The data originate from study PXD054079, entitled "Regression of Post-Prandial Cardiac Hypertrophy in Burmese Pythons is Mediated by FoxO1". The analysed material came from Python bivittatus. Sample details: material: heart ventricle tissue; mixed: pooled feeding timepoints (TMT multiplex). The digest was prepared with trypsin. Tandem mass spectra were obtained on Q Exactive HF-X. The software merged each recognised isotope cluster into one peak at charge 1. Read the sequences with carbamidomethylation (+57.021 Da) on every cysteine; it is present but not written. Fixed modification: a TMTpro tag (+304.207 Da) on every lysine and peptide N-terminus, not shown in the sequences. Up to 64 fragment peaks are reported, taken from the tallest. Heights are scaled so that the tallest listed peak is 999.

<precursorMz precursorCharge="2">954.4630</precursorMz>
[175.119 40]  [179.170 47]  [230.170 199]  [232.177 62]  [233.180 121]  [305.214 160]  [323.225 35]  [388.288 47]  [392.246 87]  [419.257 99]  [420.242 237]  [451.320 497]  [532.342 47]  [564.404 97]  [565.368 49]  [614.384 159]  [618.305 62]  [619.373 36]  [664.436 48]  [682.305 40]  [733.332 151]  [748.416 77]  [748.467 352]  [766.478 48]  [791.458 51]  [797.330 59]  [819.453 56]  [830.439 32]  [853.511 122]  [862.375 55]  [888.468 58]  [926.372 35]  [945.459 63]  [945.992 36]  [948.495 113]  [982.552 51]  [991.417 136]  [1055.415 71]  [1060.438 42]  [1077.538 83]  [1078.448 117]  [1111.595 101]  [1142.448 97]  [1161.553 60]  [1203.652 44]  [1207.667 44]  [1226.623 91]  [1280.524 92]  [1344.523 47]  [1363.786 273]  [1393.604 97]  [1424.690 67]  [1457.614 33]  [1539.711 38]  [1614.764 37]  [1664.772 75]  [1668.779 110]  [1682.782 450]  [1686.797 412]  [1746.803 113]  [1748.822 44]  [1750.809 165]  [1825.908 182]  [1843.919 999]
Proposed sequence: DM[Oxidation]DDEESW[Oxidation]IK 0.90
PTMs: oxidation on M2 and oxidation on W8; Elemental formula: C69[13C]14H128N14[15N]4O30S; Calculated monoisotopic mass: 1906.9116 Da; Error: -0.1 ppm; Intensity explained: 40%; Cleavages seen: 8 of 9; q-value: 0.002; Protein's organism: Python bivittatus; Neutral mass: 1906.911 Da; Residues whose order the peaks leave open: M2-D3
Identified fragments: 305.214 whole tag | 392.246 a1 | 420.242 b1 | 451.320 y1 | 564.404 y2 | 618.305 b3-CH4SO | 682.305 b3 | 733.332 b4-CH4SO | 748.467 y3-H2O | 766.478 y3 | 797.330 b4 | 853.511 y4 | 862.375 b5-CH4SO | 926.372 b5 | 945.459 precursor-H2O^2 | 982.552 y5 | 991.417 b6-CH4SO | 1055.415 b6 | 1078.448 b7-CH4SO | 1111.595 y6 | 1142.448 b7 | 1226.623 y7 | 1280.524 b8-CH4SO | 1344.523 b8 | 1393.604 b9-CH4SO | 1424.690 y9-CH4SO | 1457.614 b9